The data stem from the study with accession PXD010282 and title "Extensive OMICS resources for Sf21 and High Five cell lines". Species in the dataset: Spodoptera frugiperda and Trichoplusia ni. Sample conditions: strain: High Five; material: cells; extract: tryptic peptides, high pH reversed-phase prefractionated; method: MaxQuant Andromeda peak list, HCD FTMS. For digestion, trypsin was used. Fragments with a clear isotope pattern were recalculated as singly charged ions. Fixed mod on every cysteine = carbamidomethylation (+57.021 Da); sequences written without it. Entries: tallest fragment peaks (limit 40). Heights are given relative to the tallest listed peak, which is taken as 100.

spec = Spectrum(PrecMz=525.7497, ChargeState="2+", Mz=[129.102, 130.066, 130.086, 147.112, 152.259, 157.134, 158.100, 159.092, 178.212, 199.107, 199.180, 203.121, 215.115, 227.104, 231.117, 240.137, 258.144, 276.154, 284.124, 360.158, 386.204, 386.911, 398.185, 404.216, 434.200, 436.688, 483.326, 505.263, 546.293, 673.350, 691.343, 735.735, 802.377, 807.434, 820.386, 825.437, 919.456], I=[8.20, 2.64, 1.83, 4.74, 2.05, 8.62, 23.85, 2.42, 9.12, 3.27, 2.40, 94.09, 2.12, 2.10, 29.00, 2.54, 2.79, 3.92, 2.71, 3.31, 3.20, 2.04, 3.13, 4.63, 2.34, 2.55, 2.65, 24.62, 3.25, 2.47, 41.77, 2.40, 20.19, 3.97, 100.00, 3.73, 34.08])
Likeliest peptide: MVEWTQEK
Confidence: very high
Runners-up: nothing close
Error: -0.3 ppm
Intensity explained: 81%
From protein: Cytosolic non-specific dipeptidase (LOC113492664, A0A7E5VCN0)
Location: 46-53
Taxon: Trichoplusia ni
Order taken from the database: none
What each peak is: 147.112 y1; 276.154 y2; 404.216 y3; 505.263 y4; 691.343 y5; 820.386 y6; 919.456 y7; 231.117 b2; 360.158 b3; 129.102 y1-H2O; 130.086 y1-NH3; 258.144 y2-H2O; 386.204 y3-H2O; 802.377 y6-H2O; 203.121 a2; 159.092 immonium W